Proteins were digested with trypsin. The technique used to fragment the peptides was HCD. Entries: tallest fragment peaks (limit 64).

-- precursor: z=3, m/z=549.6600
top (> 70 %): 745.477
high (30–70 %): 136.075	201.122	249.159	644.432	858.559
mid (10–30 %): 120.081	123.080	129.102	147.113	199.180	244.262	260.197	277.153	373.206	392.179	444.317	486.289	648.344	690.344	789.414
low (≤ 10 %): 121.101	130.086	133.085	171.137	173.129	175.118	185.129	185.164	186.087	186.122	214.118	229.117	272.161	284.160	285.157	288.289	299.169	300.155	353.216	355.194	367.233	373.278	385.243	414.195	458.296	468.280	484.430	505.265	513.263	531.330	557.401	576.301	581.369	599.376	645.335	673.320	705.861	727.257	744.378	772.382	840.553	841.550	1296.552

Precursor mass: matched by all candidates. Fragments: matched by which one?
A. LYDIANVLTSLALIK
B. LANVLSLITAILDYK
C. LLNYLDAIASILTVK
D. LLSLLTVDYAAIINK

A: LYDIANVLTSLALIK.

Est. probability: 0.99
Labelled peaks: 129.10 -> y1-H2O, 130.09 -> y1-NH3, 136.08 -> imm. Y, 147.11 -> y1, 173.13 -> internal SL-CO, 185.13 -> internal IA, 186.09 -> internal AN, 186.12 -> internal NV-CO, 201.12 -> internal SL, 214.12 -> internal NV, 229.12 -> internal DI, 249.16 -> a2, 260.20 -> y2, 272.16 -> internal SLA, 277.15 -> b2, 285.16 -> internal ANV, 299.17 -> internal IAN, 300.16 -> internal DIA, 373.21 -> internal TSLA, 373.28 -> y3, 385.24 -> internal SLAL, 392.18 -> b3, 414.20 -> internal DIAN, 444.32 -> y4, 505.27 -> b4, 557.40 -> y5, 576.30 -> b5, 644.43 -> y6, 673.32 -> b6-NH3, 690.34 -> b6, 745.48 -> y7, 772.38 -> b7-NH3, 789.41 -> b7, 840.55 -> y8-H2O, 841.55 -> y8-H2O 13C, 858.56 -> y8